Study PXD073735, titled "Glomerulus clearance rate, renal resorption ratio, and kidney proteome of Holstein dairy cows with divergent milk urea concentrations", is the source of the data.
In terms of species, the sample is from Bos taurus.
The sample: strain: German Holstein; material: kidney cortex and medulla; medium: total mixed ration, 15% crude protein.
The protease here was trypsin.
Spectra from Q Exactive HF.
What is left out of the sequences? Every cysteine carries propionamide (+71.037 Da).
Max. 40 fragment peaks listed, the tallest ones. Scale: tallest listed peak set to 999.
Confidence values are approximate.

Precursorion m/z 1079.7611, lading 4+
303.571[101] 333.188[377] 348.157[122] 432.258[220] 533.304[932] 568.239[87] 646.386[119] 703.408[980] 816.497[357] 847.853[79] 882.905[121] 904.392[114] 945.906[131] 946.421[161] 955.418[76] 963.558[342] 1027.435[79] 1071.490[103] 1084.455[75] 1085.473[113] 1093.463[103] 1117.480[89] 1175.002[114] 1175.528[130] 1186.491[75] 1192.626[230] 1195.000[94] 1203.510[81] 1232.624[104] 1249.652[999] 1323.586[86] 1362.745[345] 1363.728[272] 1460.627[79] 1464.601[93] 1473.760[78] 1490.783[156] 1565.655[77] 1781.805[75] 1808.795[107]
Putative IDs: {"TM[Oxidation]VGYGPEDDHFVTELTYNYGIGSYQLGNDFLGITVASR": 0.99}
Elemental formula: C193H283N47O64S; Monoisotopic mass: 4315.0056 Da; Precursor error: +2.3 ppm; Share of listed intensity explained: 80%; Backbone bonds with an ion: 20 of 38; Protein match: Glyoxalase domain-containing protein 4 (GLOD4, A0AAF6DM94); Position in protein: 56-94; Precursor neutral mass: 4315.015 Da; Order not fixed by the main ion series: T1-V3, G4-Y5, G6-V13, T17-N19, I22-Y25, N29-D30, A37-R39
Explained peaks: 333.19 -> y3, 432.26 -> y4, 533.30 -> y5, 646.39 -> y6, 703.41 -> y7, 816.50 -> y8, 963.56 -> y9, 1192.63 -> y11, 1249.65 -> y12, 1362.75 -> y13, 1490.78 -> y14, 348.16 -> b3, 568.24 -> b5, 1464.60 -> b13, 1565.66 -> b14, 847.85 -> b15^2, 904.39 -> b16^2, 1093.46 -> b19^2, 1175.00 -> b20^2, 1203.51 -> b21^2, 1232.62 -> y12-NH3, 1473.76 -> y14-NH3, 945.91 -> b17-H2O^2, 1027.44 -> b18-H2O^2, 1084.46 -> b19-H2O^2, 1195.00 -> b21-NH3^2